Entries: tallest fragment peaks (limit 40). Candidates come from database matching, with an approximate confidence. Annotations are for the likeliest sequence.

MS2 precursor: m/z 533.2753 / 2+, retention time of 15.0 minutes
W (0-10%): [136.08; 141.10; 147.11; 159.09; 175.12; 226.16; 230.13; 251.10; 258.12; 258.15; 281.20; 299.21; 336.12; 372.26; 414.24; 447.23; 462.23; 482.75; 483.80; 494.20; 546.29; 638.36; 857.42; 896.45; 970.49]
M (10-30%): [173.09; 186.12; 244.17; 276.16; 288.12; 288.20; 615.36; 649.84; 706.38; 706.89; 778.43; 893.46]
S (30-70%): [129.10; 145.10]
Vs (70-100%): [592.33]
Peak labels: 147.11 y1 +K | 244.17 y2 +P | 372.26 y3 +K | 615.36 y5 +GW | 778.43 y6 +Y | 893.46 y7 +D | 447.23 y7^2+ | 482.75 y8^2+ +A | 173.09 b2 +TA | 288.12 b3 +D | 129.10 y1-H2O | 226.16 y2-H2O | 145.10 a2 | 336.12 internal-DYG | 136.08 immonium Y | 159.09 immonium W
ID: TADYGWKPK, probability 99%
Chemical formula: C50H72N12O14
Error: +6.5 ppm
Share of listed intensity explained: 44%
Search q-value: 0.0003
From protein: 3-beta hydroxysteroid dehydrogenase (C3Y92_03595, A0A4P6HIW9)
Location: 320-328
Order taken from the database: G5-W6

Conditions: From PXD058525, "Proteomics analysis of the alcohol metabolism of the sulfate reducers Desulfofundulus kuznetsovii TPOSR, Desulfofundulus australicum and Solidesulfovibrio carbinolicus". The sample: material: cells; genotype: wild type; treatment: electron donor: ethanol; dose: 20 mM; medium: sulfate basal medium with cobalt and vitamin B12; time: mid-exponential phase. The protein sample was treated with trypsin for digestion. The fragmentation method was HCD, and the measurements were made on Orbitrap Exploris 480.